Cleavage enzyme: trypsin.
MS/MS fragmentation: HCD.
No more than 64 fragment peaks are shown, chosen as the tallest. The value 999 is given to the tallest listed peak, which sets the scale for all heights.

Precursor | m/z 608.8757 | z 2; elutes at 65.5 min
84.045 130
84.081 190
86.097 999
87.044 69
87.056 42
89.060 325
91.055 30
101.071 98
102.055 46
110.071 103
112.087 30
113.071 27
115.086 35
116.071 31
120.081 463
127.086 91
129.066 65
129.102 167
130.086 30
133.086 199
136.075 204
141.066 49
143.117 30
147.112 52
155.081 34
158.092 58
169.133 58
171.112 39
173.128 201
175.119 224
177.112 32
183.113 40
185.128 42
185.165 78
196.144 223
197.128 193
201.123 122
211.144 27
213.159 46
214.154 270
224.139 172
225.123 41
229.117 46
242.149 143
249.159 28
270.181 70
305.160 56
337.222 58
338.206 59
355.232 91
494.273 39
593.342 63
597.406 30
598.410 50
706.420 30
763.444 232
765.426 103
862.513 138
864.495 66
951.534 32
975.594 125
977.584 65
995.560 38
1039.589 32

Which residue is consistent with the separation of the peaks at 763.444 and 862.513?
The gap amounts to 99.069; the matching residue is valine (V) at residue mass 99.068.

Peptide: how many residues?
Number of residues: 11.

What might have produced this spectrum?
QLLVGLVTAFR
Est. probability: 0.99
Other possibilities: -

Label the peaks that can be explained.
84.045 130 immonium Q-NH3
84.081 190 ?
86.097 999 immonium L/I
87.044 69 ?
87.056 42 ?
89.060 325 ?
91.055 30 ?
101.071 98 a1
102.055 46 ?
110.071 103 ?
112.087 30 immonium R-NH3
113.071 27 ?
115.086 35 ?
116.071 31 ?
120.081 463 immonium F
127.086 91 ?
129.066 65 ?
129.102 167 ?
130.086 30 ?
133.086 199 ?
136.075 204 ?
141.066 49 ?
143.117 30 int GL-CO
147.112 52 ?
155.081 34 ?
158.092 58 y1-NH3
169.133 58 ?
171.112 39 int GL
173.128 201 int VT-CO
175.119 224 y1
177.112 32 ?
183.113 40 int VT-H2O
185.128 42 ?
185.165 78 int LV-CO
196.144 223 ?
197.128 193 ?
201.123 122 int VT
211.144 27 ?
213.159 46 int LV
214.154 270 a2
224.139 172 b2-H2O
225.123 41 b2-NH3
229.117 46 ?
242.149 143 b2
249.159 28 ?
270.181 70 int LVG
305.160 56 y2-NH3
337.222 58 b3-H2O
338.206 59 b3-NH3
355.232 91 b3
494.273 39 y4
593.342 63 y5
597.406 30 ?
598.410 50 ?
706.420 30 y6
763.444 232 y7
765.426 103 ?
862.513 138 y8
864.495 66 ?
951.534 32 ?
975.594 125 y9
977.584 65 ?
995.560 38 ?
1039.589 32 ?

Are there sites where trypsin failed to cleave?
No missed cleavages.

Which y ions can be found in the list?
y1, y4, y5, y6, y7, y8 and y9.

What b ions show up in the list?
b2 and b3.